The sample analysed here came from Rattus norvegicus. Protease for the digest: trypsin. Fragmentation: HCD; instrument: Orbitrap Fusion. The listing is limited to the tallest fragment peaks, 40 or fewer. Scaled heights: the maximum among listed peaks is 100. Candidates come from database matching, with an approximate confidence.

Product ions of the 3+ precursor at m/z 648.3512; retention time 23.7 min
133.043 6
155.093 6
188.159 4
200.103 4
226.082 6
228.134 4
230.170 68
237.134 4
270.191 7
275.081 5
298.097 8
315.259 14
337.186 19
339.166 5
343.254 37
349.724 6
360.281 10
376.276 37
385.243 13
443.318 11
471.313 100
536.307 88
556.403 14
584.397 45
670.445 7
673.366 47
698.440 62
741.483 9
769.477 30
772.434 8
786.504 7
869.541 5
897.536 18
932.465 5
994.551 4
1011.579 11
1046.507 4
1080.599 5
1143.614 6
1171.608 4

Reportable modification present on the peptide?
Yes, this peptide carries a TMT 6/10/11-plex tag on the N-terminus, carbamidomethylation on C8, carbamidomethylation on C11 and a TMT 6/10/11-plex tag on K12.

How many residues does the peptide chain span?
A total of 12 residues.

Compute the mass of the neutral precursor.
1942.032 Da, which is the difference m/z − 1.00728 multiplied by 3.

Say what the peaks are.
{"376.276": "y_1", "536.307": "y_2", "673.366": "y_3", "337.186": "y_3²⁺", "772.434": "y_4", "932.465": "y_5", "1046.507": "y_6", "343.254": "b_1", "471.313": "b_2", "584.397": "b_3", "698.440": "b_4", "769.477": "b_5", "897.536": "b_6", "1011.579": "b_7", "1171.608": "b_8", "994.551": "b_7-NH3", "315.259": "a_1", "443.318": "a_2", "556.403": "a_3", "670.445": "a_4", "741.483": "a_5", "869.541": "a_6", "1143.614": "a_8", "200.103": "internal-AQ", "228.134": "internal-IN", "237.134": "internal-VH", "275.081": "internal-NC[Carbamidomethyl]", "298.097": "internal-HC[Carbamidomethyl]", "133.043": "imm. C(cam)", "230.170": "tag ion"}

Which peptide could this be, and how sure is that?
[TMT6plex]-LQINAQNC[Carbamidomethyl]VHC[Carbamidomethyl]K[TMT6plex]
Confidence in the match: 99%

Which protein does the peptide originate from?
Electron transfer flavoprotein-ubiquinone oxidoreductase, mitochondrial (Etfdh, Q6UPE1), residues 578 to 589.

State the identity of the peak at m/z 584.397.
It is b_3 at m/z 584.397: the first 3 residues (LQI), charge 1+.

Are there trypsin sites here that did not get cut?
Missed cleavages: none.